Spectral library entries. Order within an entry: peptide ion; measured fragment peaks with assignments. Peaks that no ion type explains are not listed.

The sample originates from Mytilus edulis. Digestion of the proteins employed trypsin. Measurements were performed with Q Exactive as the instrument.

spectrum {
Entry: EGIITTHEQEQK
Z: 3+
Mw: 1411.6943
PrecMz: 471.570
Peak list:
129.102(100) <y1-H2O>
399.689(49) <y6++>
130.086(48) <y1-NH3>
147.112(45) <y1>
110.071(43) <Imm-H>
500.736(40) <y8++>
661.314(28) <y5>
798.366(27) <y6>
258.143(25) <y2-NH3>
450.212(22) <y7++>
102.055(21) <a1>
275.170(12) <y2>
101.071(11) <Imm-Q>
557.280(11) <y9++>
899.419(11) <y7>
169.060(11) <b2-H2O>
1000.463(9) <y8>
}
P(correct): 99%

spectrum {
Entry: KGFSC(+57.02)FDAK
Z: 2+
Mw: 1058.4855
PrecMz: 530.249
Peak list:
84.081(100) <Imm-K-NH3>
129.102(74) <y1-H2O>
147.112(29) <y1>
218.150(24) <y2>
130.086(20) <y1-NH3>
931.395(19) <y8>
201.123(17) <y2-NH3>
120.081(14) <Imm-F>
842.348(14) <b7>
133.043(12) <Imm-C(cam)>
169.096(9) <b2-NH3>
727.306(9) <y6>
}
P(correct): 99%

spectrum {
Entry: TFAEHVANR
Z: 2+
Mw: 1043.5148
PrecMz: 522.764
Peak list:
221.128(100) <a2>
175.118(56) <y1>
796.403(50) <y7>
596.325(44) <y5>
249.122(40) <b2>
120.081(36) <Imm-F>
110.071(34) <Imm-H>
459.266(33) <y4>
360.198(25) <y3>
725.367(25) <y6>
298.666(24) <y5++>
74.060(19) <a1>
158.091(16) <y1-NH3>
84.045(14) <Imm-E-H2O>
398.705(11) <y7++>
237.135(11) <internal HV>
112.087(11) <Imm-R-NH3>
267.108(10) <internal EH>
472.240(9) <y8++>
338.146(8) <internal AEH>
320.160(8) <b3>
102.055(7) <Imm-E>
}
P(correct): 99%